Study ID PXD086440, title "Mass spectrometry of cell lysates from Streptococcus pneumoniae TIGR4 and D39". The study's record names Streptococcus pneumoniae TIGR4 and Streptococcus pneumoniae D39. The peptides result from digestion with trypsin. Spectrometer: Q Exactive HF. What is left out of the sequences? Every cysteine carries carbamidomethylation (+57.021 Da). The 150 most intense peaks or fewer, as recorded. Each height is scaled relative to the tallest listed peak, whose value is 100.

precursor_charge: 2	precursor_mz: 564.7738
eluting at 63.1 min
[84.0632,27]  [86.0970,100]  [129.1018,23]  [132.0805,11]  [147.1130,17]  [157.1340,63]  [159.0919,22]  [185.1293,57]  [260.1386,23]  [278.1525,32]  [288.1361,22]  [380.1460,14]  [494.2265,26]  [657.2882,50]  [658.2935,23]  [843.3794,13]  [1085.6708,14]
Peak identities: 86.0970 imm L/I, 129.1018 y1-H2O, 147.1130 y1, 157.1340 a2, 159.0919 imm W, 185.1293 b2, 260.1386 internal-TW-CO, 278.1525 y2, 288.1361 internal-TW, 380.1460 internal-YSE, 494.2265 y4, 657.2882 y5, 658.2935 y5 M+1, 843.3794 y6
Candidates:
  LATWYSEMK - 99%
Modified residues: none | Chemical formula: C52H77N11O15S | Error: +0.8 ppm | Protein match: Adenylosuccinate lyase (purB, A0A0H2ZQC4) | Residues: 154-162 | Taxon: Streptococcus pneumoniae | Neutral mass: 1127.533 Da